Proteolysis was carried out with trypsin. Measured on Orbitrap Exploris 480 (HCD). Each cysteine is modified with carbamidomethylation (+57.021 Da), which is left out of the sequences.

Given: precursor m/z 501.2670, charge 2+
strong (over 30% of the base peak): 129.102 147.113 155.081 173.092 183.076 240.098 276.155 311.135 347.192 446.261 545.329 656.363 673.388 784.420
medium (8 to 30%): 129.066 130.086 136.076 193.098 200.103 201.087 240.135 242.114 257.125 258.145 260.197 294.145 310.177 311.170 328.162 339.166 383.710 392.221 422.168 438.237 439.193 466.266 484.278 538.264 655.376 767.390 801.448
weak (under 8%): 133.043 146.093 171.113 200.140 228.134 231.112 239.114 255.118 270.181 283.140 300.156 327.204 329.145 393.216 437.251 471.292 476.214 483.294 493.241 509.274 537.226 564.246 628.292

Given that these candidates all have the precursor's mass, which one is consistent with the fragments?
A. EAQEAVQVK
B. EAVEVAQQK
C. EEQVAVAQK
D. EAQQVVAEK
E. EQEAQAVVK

D
b and y ion matches: 6 for A, 4 for B, 1 for C, 9 for D and 1 for E.

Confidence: 99%
Annotation:
347.192	y3+
446.261	y4+
147.113	y1+
311.135	b3-H2O+
183.076	b2-H2O+
545.329	y5+
173.092	a2+
656.363	y6-NH3+
673.388	y6+
129.102	y1-H2O+
276.155	y2+
784.420	y7-NH3+
258.145	y2-H2O+
439.193	b4-H2O+
392.221	y7-H2O++
130.086	y1-NH3+
801.448	y7+
200.103	int(AQ)
201.087	b2+
328.162	int(AQQ)
538.264	b5-H2O+
257.125	int(QQ)
655.376	y6-H2O+
327.204	int(QVV)
228.134	int(QV)
171.113	int(VA)
329.145	b3+
270.181	int(VVA)
200.140	int(QV-CO)
300.156	int(VAE)